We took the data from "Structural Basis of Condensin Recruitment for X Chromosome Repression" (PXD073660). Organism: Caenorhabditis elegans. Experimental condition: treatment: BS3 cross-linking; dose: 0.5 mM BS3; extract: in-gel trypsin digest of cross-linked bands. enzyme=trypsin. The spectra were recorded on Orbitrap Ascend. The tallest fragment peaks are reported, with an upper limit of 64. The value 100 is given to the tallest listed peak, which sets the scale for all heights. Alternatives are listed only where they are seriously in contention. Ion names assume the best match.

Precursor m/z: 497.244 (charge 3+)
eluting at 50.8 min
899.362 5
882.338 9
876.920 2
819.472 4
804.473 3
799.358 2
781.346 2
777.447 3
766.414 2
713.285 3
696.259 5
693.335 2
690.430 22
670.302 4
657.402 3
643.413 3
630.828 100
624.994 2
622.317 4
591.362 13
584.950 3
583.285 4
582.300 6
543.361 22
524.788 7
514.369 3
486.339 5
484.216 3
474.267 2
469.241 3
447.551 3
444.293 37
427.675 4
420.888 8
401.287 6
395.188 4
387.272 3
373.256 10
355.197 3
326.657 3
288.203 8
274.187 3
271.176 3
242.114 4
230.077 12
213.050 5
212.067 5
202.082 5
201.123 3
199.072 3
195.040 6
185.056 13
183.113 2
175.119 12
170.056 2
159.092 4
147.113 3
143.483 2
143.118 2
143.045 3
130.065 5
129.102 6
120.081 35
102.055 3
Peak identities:
mz,ion
175.12,y1 +R
288.20,y2 +I
387.27,y3 +V
444.29,y4 +G
591.36,y5 +F
777.45,y6 +W
524.79,y8²⁺ +RD
582.30,y9²⁺ +D
630.83,y10²⁺ +P
420.89,y10³⁺
230.08,b2 +DN
713.29,b6
899.36,b7 +W
271.18,y2-NH3
622.32,y10-NH3²⁺
212.07,b2-H2O
213.05,b2-NH3
696.26,b6-NH3
882.34,b7-NH3
202.08,a2
484.22,int. PDRD
120.08,imm. F
159.09,imm. W
Assignment: DNPDRDWFGVIR
Confidence: 99%
PTMs: none | Elemental formula: C66H96N20O20 | Source protein: Condensin complex subunit 1 (dpy-28, Q9U2M1) | Organism: Caenorhabditis elegans | Specificity: one end was not made by the enzyme | Residues whose order the peaks leave open: D1-N2, R5-D6